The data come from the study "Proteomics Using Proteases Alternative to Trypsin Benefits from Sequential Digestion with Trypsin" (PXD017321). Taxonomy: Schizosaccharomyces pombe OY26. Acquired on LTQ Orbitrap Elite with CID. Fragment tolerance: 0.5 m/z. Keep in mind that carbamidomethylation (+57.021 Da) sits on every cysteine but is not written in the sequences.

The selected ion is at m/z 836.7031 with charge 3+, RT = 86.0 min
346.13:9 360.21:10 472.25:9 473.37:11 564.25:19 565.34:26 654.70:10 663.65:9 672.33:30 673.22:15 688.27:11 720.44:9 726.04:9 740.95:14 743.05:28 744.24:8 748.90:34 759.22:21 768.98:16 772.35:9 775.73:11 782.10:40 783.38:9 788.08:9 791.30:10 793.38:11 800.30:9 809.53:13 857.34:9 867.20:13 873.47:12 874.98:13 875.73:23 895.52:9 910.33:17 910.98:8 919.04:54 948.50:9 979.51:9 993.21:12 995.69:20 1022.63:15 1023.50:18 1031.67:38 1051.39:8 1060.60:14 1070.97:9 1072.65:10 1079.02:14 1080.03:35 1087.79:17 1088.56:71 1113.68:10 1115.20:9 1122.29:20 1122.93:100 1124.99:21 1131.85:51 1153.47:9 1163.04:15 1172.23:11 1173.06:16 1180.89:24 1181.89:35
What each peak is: 919.04 b17(2+), 1131.85 b22(2+), 1031.67 b20(2+), 1080.03 b10 or y21(2+), 672.33 y7, 1180.89 b23(2+), 759.22 y8, 1087.79 b21(2+), 768.98 b14(2+), 673.22 y7 13C, 1079.02 b21-18(2+), 873.47 y9, 772.35 y15(2+), 979.51 y19(2+)
Peptide call: NAYDSPMDADNREGVNSPGALSVE
Certainty: 99%
Formula: C102H158N30O42S | Calculated monoisotopic mass: 2507.0871 Da | Mass error: +0.2 ppm | Cleavages seen: 10 of 23 | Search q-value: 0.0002 | Protein: Eukaryotic translation initiation factor 3 subunit D (moe1, O94236) | Protein positions: 309-332 | Precursor neutral mass: 2507.087 Da